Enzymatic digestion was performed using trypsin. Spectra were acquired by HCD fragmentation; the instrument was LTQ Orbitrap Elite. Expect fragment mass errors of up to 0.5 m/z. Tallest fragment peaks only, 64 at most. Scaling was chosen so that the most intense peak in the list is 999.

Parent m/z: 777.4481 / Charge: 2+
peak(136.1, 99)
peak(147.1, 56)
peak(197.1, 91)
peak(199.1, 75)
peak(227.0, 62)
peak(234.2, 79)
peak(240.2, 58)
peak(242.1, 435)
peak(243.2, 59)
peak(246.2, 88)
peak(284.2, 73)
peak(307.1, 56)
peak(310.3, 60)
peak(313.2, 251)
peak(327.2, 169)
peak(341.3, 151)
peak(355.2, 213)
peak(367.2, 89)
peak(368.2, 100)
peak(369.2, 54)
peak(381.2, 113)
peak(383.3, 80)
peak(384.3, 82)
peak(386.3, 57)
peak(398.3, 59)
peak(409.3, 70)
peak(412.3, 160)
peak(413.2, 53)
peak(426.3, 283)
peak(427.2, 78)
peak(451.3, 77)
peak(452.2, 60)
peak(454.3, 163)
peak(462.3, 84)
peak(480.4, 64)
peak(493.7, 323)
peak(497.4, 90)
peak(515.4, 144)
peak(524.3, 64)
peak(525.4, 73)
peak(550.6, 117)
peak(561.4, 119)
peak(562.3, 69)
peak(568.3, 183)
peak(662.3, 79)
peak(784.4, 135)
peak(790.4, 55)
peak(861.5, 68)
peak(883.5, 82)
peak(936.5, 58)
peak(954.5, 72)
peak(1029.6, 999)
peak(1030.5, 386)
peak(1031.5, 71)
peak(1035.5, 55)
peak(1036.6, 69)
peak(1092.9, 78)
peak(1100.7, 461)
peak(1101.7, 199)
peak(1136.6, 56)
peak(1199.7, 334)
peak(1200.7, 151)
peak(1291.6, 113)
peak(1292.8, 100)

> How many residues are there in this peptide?
Its length is 16 residues.

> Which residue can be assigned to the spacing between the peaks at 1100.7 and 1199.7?
The gap is 99.0, which matches valine (V), residue mass 99.1.

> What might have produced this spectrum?
* AGLIVAPAAQTVTDVK | 99%

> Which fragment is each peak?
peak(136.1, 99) n/a
peak(147.1, 56) y1+
peak(197.1, 91) n/a
peak(199.1, 75) n/a
peak(227.0, 62) n/a
peak(234.2, 79) n/a
peak(240.2, 58) n/a
peak(242.1, 435) b3+
peak(243.2, 59) n/a
peak(246.2, 88) y2+
peak(284.2, 73) n/a
peak(307.1, 56) n/a
peak(310.3, 60) n/a
peak(313.2, 251) n/a
peak(327.2, 169) a4+
peak(341.3, 151) n/a
peak(355.2, 213) b4+
peak(367.2, 89) n/a
peak(368.2, 100) n/a
peak(369.2, 54) n/a
peak(381.2, 113) n/a
peak(383.3, 80) n/a
peak(384.3, 82) n/a
peak(386.3, 57) n/a
peak(398.3, 59) n/a
peak(409.3, 70) n/a
peak(412.3, 160) n/a
peak(413.2, 53) n/a
peak(426.3, 283) a5+
peak(427.2, 78) n/a
peak(451.3, 77) n/a
peak(452.2, 60) n/a
peak(454.3, 163) b5+
peak(462.3, 84) y4+
peak(480.4, 64) n/a
peak(493.7, 323) n/a
peak(497.4, 90) a6+
peak(515.4, 144) y10++
peak(524.3, 64) n/a
peak(525.4, 73) b6+
peak(550.6, 117) n/a
peak(561.4, 119) y5+
peak(562.3, 69) n/a
peak(568.3, 183) n/a
peak(662.3, 79) y6+
peak(784.4, 135) n/a
peak(790.4, 55) y7+
peak(861.5, 68) y8+
peak(883.5, 82) n/a
peak(936.5, 58) n/a
peak(954.5, 72) n/a
peak(1029.6, 999) y10+
peak(1030.5, 386) y10+ isotope
peak(1031.5, 71) n/a
peak(1035.5, 55) n/a
peak(1036.6, 69) n/a
peak(1092.9, 78) n/a
peak(1100.7, 461) y11+
peak(1101.7, 199) y11+ isotope
peak(1136.6, 56) n/a
peak(1199.7, 334) y12+
peak(1200.7, 151) y12+ isotope
peak(1291.6, 113) b14-NH3+
peak(1292.8, 100) b14-NH3+ isotope

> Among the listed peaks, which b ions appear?
b3, b4, b5 and b6.

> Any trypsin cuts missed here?
No, none.

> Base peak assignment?
Peak at m/z 1029.6, assigned y10+: the last 10 residues (PAAQTVTDVK), charge 1+.